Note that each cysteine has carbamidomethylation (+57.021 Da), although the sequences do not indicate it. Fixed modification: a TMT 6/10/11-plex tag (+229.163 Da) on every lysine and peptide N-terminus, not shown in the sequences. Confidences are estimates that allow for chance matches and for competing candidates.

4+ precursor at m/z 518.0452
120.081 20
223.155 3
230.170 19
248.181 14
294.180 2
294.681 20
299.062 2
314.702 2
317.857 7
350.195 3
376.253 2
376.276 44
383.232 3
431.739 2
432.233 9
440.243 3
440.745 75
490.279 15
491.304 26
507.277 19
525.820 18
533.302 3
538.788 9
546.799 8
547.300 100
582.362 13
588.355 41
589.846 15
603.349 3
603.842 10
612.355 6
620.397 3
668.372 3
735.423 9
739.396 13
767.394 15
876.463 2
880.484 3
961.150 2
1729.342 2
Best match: RLEHDVNIQFPDK
Confidence in the match: 99%
PTMs: only the fixed ones
Chemical formula: C87[13C]8H151N23[15N]2O26
Theoretical neutral mass: 2068.1471 Da
Precursor error: +2.2 ppm
Share of listed intensity explained: 71%
Cleavages seen: 10 of 12
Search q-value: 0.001
Species: Homo sapiens
Termini: one end was not made by the enzyme
Matched peaks: 376.28 is y1, 491.30 is y2, 588.36 is y3, 294.68 is y3(2+), 735.42 is y4, 314.70 is b3(2+), 383.23 is b4(2+), 880.48 is b5, 440.75 is b5(2+), 490.28 is b6(2+), 547.30 is b7(2+), 603.84 is b8(2+), 431.74 is b5-18(2+), 432.23 is b5-17(2+), 538.79 is b7-17(2+), 120.08 is Imm-F, 230.17 is cleaved tag

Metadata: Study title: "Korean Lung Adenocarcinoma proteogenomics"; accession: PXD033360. The sample was sourced from Homo sapiens. Conditions of this sample: material: lung tissue; clinical group: never-smoker lung adenocarcinoma without EGFR or ALK alteration; extract: tryptic peptides, high-pH reversed-phase fraction, global proteome; fraction: 12. Proteins were cut into peptides with trypsin. Fragmentation was carried out by HCD, with Q Exactive as the instrument.